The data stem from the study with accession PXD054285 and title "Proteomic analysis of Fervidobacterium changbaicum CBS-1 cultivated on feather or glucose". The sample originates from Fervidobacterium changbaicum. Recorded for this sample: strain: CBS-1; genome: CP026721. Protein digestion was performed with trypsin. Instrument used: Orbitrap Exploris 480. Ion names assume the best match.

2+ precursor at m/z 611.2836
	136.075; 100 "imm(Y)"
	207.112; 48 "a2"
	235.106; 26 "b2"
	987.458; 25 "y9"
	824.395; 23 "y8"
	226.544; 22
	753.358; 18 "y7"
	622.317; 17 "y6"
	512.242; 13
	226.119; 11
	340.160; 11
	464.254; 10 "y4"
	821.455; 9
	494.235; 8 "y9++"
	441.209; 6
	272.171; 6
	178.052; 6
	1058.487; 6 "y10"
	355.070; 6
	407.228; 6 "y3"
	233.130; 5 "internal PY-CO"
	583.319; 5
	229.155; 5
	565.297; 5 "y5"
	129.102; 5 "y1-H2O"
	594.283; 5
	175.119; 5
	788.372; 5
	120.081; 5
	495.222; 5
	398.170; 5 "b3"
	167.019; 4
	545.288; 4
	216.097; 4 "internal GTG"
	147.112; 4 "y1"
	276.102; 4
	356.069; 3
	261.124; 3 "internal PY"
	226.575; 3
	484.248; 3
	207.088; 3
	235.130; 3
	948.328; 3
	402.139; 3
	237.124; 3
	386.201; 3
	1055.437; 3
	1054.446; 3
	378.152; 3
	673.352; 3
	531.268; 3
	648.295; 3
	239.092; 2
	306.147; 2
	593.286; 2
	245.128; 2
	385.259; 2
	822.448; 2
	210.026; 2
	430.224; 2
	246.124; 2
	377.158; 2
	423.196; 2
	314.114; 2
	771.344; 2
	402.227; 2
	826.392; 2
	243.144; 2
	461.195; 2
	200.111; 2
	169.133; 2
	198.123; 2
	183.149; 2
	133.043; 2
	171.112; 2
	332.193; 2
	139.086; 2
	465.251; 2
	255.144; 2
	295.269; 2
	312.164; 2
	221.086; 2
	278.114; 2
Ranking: {"YAYAMGTGPYK": 0.99}
Elemental formula: C57H80N12O16S; Intensity explained: 57%; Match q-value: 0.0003; Protein: ABC transporter substrate-binding protein (CBS1_09695, A0ABX5QTY2); Position in protein: 249-259; Organism: Fervidobacterium changbaicum; Order not fixed by the main ion series: P9-Y10